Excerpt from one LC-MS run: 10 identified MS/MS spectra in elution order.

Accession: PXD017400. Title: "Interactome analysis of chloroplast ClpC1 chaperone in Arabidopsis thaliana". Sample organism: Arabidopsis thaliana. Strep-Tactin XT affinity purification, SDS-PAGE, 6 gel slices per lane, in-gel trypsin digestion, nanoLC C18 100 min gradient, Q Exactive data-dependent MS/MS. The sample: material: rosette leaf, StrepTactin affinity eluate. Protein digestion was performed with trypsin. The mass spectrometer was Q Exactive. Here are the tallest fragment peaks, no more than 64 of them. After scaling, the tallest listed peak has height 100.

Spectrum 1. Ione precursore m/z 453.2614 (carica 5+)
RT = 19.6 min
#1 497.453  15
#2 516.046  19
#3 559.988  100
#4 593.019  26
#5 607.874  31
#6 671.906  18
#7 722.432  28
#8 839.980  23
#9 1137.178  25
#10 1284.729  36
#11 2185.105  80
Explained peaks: y15(3+) at 559.988; y16(3+) at 593.019; y11(2+) at 607.874; y12(2+) at 671.906; y13(2+) at 722.432
Putative peptide: TTPSVVAYTKSKDRLVGQIAK
Estimated confidence: 90%
Precursor mass error: -1.6 ppm; Cleavages seen: 5 of 20

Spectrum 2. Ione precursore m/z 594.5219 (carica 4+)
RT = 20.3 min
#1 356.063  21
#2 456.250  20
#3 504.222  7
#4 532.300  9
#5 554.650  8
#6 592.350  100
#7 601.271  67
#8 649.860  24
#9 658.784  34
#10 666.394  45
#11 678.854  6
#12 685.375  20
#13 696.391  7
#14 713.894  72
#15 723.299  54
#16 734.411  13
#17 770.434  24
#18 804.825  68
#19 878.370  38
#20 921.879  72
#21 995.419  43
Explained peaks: y7(2+) at 504.222; y9(2+) at 601.271; y10(2+) at 658.784; y11(2+) at 723.299; y12(2+) at 804.825; y13(2+) at 878.370; y14(2+) at 921.879; y15(2+) at 995.419
Putative peptide: SKGLFSFYEDGHQEC[Carbamidomethyl]C[Carbamidomethyl]RVR
Estimated confidence: 90%
Precursor mass error: +0.1 ppm; Cleavages seen: 8 of 18

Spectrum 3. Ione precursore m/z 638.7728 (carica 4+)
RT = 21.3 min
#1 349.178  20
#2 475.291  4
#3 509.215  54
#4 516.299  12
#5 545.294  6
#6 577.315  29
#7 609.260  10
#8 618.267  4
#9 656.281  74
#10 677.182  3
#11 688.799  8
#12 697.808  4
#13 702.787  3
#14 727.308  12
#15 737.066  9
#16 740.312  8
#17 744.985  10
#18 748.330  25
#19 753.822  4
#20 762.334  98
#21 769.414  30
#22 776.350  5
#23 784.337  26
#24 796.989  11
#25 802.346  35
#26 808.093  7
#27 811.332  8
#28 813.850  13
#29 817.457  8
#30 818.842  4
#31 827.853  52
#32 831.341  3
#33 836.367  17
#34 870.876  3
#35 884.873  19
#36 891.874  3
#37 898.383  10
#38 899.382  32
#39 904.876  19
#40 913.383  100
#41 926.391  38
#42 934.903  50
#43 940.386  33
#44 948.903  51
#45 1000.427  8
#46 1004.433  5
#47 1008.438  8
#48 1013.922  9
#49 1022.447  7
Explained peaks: y3 at 349.178; y4 at 509.215; b16(3+) at 609.260; y5 at 656.281; b12-H2O(2+) at 688.799; b12(2+) at 697.808; y6 at 727.308; y19(3+) at 744.985; b13-NH3(2+) at 753.822; b13(2+) at 762.334; y7 at 784.337; y21(3+) at 802.346; b14-H2O(2+) at 818.842; b14(2+) at 827.853; b7-NH3 at 831.341; b15(2+) at 884.873; y8 at 898.383; b16-NH3(2+) at 904.876; b16(2+) at 913.383; b17-NH3(2+) at 940.386; b17(2+) at 948.903; b18-NH3(2+) at 1013.922; b18(2+) at 1022.447
Putative peptide: FGDENERSRAMTEMNGAFC[Carbamidomethyl]SSR
Estimated confidence: 90%
Precursor mass error: -0.7 ppm; Cleavages seen: 10 of 21

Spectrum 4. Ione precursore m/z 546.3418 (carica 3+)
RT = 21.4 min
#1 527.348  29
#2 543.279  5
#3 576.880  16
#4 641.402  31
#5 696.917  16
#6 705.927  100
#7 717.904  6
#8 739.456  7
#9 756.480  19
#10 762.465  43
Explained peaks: y9(2+) at 527.348; y10(2+) at 576.880; y11(2+) at 641.402; y12-H2O(2+) at 696.917; y12(2+) at 705.927; y6-NH3 at 739.456; y6 at 756.480; y13(2+) at 762.465
Putative peptide: ILEEVAIIPSKRLR
Estimated confidence: 90%
Precursor mass error: -0.0 ppm; Cleavages seen: 6 of 13

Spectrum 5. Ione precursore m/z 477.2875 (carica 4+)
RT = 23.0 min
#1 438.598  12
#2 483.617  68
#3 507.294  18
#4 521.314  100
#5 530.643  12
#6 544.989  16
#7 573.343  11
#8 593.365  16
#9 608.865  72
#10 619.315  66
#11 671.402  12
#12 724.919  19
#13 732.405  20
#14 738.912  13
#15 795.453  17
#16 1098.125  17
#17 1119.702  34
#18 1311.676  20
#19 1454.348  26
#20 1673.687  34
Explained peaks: b11(3+) at 438.598; b13(3+) at 530.643; y5 at 593.365; b10(2+) at 608.865; b5 at 619.315; b6 at 732.405; b12(2+) at 738.912; b13(2+) at 795.453
Putative peptide: FRVTDLVRTKPYLVAK
Estimated confidence: 90%
Precursor mass error: +0.5 ppm; Cleavages seen: 6 of 15; Protein's organism: Arabidopsis thaliana

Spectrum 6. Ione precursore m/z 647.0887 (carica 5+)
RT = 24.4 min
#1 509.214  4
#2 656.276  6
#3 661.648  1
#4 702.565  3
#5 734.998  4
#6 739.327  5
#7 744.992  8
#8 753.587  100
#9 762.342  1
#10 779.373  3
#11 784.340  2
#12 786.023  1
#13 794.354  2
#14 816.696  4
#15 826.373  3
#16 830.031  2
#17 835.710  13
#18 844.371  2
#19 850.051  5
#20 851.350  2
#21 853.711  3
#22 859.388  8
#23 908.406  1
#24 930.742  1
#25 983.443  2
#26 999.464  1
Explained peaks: y4 at 509.214; y5 at 656.276; b19(3+) at 734.998; y19(3+) at 744.992; y7 at 784.340; b21(3+) at 816.696; b22(3+) at 835.710; y22(3+) at 851.350; b23(3+) at 859.388; b24(3+) at 908.406; b9 at 999.464
Putative peptide: GYGFVRFGDENERSRAMTEMNGAFC[Carbamidomethyl]SSR
Estimated confidence: 90%
Precursor mass error: -0.3 ppm; Cleavages seen: 7 of 27

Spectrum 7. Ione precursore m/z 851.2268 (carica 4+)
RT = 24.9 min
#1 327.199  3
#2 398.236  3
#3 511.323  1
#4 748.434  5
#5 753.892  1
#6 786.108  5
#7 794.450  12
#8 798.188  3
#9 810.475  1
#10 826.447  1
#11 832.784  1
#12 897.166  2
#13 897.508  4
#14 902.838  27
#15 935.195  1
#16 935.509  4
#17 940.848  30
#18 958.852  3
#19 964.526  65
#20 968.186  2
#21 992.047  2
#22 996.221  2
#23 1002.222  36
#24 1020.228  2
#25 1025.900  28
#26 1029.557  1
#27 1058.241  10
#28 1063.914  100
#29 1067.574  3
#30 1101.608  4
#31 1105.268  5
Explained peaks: b3 at 327.199; b4 at 398.236; b5 at 511.323; y14(2+) at 748.434; y23(3+) at 794.450; y31(4+) at 798.188; y8 at 810.475; y24(3+) at 832.784; b26(3+) at 897.166; y9 at 897.508; y26(3+) at 902.838; y18(2+) at 935.509; y27(3+) at 940.848; y28(3+) at 964.526; y19(2+) at 992.047; y29(3+) at 1002.222; y30(3+) at 1025.900; y31(3+) at 1063.914; y32(3+) at 1101.608
Putative peptide: VINALANPIDGRGKISASESRLIESPAPGIISR
Estimated confidence: 90%
Precursor mass error: -0.3 ppm; Cleavages seen: 15 of 32; Protein's organism: Arabidopsis thaliana

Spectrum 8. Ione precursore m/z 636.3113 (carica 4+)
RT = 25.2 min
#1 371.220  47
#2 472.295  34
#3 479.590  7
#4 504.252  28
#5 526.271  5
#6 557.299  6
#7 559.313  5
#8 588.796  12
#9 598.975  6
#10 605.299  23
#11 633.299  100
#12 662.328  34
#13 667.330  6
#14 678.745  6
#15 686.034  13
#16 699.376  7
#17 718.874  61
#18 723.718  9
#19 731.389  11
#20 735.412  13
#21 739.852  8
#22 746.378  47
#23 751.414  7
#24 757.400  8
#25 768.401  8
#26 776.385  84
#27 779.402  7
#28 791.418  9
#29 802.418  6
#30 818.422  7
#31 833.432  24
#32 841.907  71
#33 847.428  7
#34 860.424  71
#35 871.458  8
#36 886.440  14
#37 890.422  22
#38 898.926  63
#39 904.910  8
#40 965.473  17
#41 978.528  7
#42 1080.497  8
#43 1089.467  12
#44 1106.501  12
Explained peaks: y11(3+) at 479.590; b4 at 504.252; y9(2+) at 588.796; a5 at 605.299; b5 at 633.299; y10(2+) at 662.328; y11(2+) at 718.874; b6 at 746.378; y12(2+) at 776.385; y13(2+) at 841.907; b7 at 860.424; y14-NH3(2+) at 890.422; y14(2+) at 898.926; b9-NH3 at 1089.467; b9 at 1106.501
Putative peptide: ARFEELNMDLFRKC[Carbamidomethyl]MEPVEK
Estimated confidence: 90%
Precursor mass error: -0.7 ppm; Cleavages seen: 8 of 19

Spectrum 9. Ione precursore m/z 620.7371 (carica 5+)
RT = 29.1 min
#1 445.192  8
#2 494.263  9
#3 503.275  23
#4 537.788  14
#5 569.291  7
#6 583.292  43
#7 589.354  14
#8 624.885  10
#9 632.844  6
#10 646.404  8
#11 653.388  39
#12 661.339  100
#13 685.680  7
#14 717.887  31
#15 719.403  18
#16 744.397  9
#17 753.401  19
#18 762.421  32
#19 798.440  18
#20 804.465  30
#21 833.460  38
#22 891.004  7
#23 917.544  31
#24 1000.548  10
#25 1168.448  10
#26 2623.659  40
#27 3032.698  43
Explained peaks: b9-H2O(2+) at 494.263; b9(2+) at 503.275; b10(2+) at 583.292; y11(2+) at 589.354; y12(2+) at 624.885; y6 at 646.404; y13(2+) at 653.388; b12(2+) at 661.339; b13(2+) at 717.887; b14-H2O(2+) at 744.397; b14(2+) at 753.401; y15(2+) at 762.421; y8 at 804.465; y17(2+) at 833.460; y9 at 917.544
Putative peptide: HIRPDVSTVC[Carbamidomethyl]VGLAASMGAFLLSAGTKGKR
Estimated confidence: 90%
Precursor mass error: +0.3 ppm; Cleavages seen: 12 of 29

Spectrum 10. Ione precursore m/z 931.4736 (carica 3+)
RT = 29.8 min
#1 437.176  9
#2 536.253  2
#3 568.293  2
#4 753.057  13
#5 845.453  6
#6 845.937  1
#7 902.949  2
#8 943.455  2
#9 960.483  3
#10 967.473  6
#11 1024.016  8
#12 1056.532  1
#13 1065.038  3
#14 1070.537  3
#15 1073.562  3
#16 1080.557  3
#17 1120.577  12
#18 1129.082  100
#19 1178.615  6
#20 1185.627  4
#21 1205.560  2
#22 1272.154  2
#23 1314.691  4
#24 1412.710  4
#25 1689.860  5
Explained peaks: b3 at 437.176; b4 at 536.253; internal PLIED at 568.293; y8 at 845.453; y16(2+) at 902.949; y9-NH3 at 943.455; y9 at 960.483; y17(2+) at 967.473; y18(2+) at 1024.016; y10-NH3 at 1056.532; y10 at 1073.562; y19(2+) at 1080.557; y20-NH3(2+) at 1120.577; y20(2+) at 1129.082; y21(2+) at 1178.615; y12 at 1314.691; y15 at 1689.860
Putative peptide: SYWVPLIEDSC[Carbamidomethyl]KQILDAARNTNAK
Estimated confidence: 90%
Precursor mass error: +1.0 ppm; Cleavages seen: 11 of 23; Protein's organism: Arabidopsis thaliana